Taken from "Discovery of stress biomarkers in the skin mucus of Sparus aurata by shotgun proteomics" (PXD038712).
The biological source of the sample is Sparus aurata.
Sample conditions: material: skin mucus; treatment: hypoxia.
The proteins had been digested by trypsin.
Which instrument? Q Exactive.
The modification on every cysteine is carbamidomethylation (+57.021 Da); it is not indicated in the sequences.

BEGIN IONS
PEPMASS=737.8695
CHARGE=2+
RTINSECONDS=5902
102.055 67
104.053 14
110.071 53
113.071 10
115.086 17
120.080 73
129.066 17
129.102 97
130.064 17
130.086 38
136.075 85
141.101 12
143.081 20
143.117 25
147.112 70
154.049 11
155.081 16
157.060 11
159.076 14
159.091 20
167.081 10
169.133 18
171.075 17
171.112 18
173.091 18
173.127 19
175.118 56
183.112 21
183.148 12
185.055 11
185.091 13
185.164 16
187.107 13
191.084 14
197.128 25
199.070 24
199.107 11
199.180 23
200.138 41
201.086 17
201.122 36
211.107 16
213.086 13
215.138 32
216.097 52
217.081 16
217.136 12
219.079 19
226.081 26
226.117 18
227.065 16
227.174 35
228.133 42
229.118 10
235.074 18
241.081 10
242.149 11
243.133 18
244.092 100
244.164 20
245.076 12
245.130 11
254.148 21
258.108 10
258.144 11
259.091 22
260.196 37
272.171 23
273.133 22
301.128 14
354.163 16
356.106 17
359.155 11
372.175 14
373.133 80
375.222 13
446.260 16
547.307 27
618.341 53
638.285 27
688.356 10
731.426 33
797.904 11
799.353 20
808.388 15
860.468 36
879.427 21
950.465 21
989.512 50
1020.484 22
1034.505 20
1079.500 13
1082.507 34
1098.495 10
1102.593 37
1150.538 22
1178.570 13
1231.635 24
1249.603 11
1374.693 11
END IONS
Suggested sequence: NEELEEIATADLK [firm]
Molecular formula: C62H103N15O26
Theoretical neutral mass: 1473.7199 Da
Mass error: +3.1 ppm
Intensity explained: 37%
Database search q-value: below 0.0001
Neutral mass: 1473.724 Da
Fragment matches: Imm-E (102.055); y1-H2O (129.102); y1-NH3 (130.086); y1 (147.112); a2 (216.097); b2-H2O (226.081); b2-NH3 (227.065); b2 (244.092); y2 (260.196); internal-EEL-H2O (354.163); b3-NH3 (356.106); internal-ATAD (359.155); internal-EEL (372.175); b3 (373.133); y3 (375.222); y4 (446.260); y5 (547.307); y6 (618.341); y7 (731.426); y8 (860.468); y9 (989.512); y10 (1102.593); y11 (1231.635)